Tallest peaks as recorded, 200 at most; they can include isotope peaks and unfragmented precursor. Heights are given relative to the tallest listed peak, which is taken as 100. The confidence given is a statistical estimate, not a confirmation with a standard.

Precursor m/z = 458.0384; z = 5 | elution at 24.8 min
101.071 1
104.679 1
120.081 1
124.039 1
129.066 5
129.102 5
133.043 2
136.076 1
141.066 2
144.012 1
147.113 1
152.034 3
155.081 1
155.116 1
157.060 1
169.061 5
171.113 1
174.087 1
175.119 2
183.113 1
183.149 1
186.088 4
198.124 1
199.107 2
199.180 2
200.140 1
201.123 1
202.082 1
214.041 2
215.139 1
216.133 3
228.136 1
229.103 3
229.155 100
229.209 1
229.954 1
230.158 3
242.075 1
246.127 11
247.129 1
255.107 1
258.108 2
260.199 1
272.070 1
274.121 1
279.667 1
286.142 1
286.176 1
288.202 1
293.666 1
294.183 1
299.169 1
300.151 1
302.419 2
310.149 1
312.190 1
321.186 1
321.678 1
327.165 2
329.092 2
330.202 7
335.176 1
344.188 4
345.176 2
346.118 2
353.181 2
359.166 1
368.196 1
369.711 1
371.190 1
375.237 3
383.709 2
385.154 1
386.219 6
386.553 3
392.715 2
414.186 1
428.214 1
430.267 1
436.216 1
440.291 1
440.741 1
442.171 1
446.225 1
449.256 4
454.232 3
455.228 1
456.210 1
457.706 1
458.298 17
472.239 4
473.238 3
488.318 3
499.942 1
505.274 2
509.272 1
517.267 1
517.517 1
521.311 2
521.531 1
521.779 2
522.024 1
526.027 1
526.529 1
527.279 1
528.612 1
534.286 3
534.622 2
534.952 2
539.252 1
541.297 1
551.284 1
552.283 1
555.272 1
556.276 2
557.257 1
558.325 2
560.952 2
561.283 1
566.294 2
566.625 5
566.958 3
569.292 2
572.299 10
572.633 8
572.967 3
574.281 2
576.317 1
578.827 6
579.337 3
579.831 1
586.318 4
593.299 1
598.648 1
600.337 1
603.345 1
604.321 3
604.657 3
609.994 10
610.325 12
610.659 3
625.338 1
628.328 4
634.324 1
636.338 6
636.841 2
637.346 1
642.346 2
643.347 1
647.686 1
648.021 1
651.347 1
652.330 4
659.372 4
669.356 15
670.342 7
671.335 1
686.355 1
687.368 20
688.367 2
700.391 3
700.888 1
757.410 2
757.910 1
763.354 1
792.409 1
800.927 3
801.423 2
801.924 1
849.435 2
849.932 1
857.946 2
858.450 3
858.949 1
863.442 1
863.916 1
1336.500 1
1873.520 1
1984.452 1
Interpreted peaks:
610.325: y15^3+i
572.299: y14^3
609.994: y15^3
572.633: y14^3+i
578.827: y9^2
636.338: y10^2
386.219: y9^3
169.061: b2-NH3
186.088: b2
586.318: y5-NH3
375.237: y3
800.927: y13^2
386.553: y9^3+i
610.659: y15^3+2i
534.286: y13^3
572.967: y14^3+2i
488.318: y4
858.450: y14^2+i
700.391: y11^2
801.423: y13^2+i
175.119: y1
636.841: y10^2+i
857.946: y14^2
505.274: y12^3
133.043: imm C(cam)
329.092: b3-NH3
521.311: y8^2
757.410: y12^2
534.622: y13^3+i
346.118: b3
534.952: y13^3+2i
849.435: y14-NH3^2
647.686: y16^3
757.910: y12^2+i
288.202: y2
637.346: y10^2+2i
700.888: y11^2+i
648.021: y16^3+i
792.409: y13-NH3^2
801.924: y13^2+2i
603.345: y5
849.932: y14-NH3^2+i
858.949: y14^2+2i
442.171: b4-NH3
293.666: y5-NH3^2
557.257: b10-NH3^2
101.071: imm Q
Match: GQC(cam)IINSNKDDRPK(cam)DLSLR
How sure: fair, 70%
Other contenders: something else - speculative, 30%
Observed mass: 2285.156 Da

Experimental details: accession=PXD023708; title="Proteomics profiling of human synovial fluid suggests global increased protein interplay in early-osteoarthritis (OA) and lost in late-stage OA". organism=Homo sapiens. The sample: material: synovial fluid; clinical group: knee osteoarthritis. Digestion: trypsin. Spectra from Q Exactive HF-X, fragmentation method HCD.